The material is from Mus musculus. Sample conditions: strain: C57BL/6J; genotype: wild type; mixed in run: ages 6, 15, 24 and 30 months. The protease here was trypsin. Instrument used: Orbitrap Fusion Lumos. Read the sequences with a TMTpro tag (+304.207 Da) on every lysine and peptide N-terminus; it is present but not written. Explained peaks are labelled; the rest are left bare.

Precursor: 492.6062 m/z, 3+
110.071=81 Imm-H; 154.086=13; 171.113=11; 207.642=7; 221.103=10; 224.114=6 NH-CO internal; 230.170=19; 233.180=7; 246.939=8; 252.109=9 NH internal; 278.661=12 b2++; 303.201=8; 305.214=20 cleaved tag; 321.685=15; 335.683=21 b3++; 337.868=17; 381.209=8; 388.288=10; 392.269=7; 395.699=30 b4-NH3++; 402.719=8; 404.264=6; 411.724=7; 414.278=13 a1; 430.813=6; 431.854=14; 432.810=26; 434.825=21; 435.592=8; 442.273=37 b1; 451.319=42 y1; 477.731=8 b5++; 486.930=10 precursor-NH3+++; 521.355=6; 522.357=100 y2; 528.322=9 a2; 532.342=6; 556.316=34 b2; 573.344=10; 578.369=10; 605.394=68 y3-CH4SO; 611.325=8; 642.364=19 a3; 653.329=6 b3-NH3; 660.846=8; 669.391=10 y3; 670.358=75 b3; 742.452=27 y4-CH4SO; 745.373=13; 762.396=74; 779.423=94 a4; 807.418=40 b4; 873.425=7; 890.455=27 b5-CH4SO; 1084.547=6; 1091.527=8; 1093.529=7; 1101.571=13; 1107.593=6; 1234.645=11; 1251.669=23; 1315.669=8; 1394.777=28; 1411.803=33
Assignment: HNNHM(+15.99)AK
Reliability: 99%
Calculated mass: 1474.7960 Da; Precursor error: +0.5 ppm; Intensity explained: 60%; Order not fixed by the main ion series: none